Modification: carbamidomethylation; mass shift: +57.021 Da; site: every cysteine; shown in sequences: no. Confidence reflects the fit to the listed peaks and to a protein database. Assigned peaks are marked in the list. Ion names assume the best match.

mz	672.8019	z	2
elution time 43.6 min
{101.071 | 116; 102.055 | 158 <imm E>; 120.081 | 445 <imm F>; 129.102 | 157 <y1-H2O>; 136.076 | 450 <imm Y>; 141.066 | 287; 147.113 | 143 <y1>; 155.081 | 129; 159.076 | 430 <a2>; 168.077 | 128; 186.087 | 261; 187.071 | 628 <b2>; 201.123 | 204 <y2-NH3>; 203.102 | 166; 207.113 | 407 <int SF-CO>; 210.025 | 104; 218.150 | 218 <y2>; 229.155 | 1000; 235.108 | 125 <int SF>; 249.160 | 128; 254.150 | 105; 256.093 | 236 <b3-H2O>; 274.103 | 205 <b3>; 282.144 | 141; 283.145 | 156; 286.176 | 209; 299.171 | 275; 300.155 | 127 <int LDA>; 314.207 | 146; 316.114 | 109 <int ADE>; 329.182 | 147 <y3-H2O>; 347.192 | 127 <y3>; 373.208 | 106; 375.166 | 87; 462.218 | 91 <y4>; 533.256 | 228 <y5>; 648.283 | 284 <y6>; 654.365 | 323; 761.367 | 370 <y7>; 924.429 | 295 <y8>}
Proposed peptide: GESFYLDADEAK
Est. probability: 99%
Modifications: none; Elemental formula: C59H85N13O23; Calculated monoisotopic mass: 1343.5881 Da; Bonds covered: 10 of 11; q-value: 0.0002; From protein: Uncharacterized protein (Synpcc7942_0843, Q31PZ5); Precursor neutral mass: 1343.589 Da

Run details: Organism of origin: Synechococcus elongatus PCC 7942 = FACHB-805. Isolated thylakoid membranes digested in-solution with trypsin (Rapigest, ammonium bicarbonate), C18 StageTip desalting; nanoLC-MS/MS on a Q Exactive in data-dependent top-10 mode; label-free quantification in Progenesis QI. Experimental condition: strain: PCC 7942; material: isolated thylakoid membranes; genotype: wild type; medium: BG11; treatment: growth light (40 µmol photons m-2 s-1); time: 14 days. The sample was digested using trypsin. The instrument in this experiment was Q Exactive.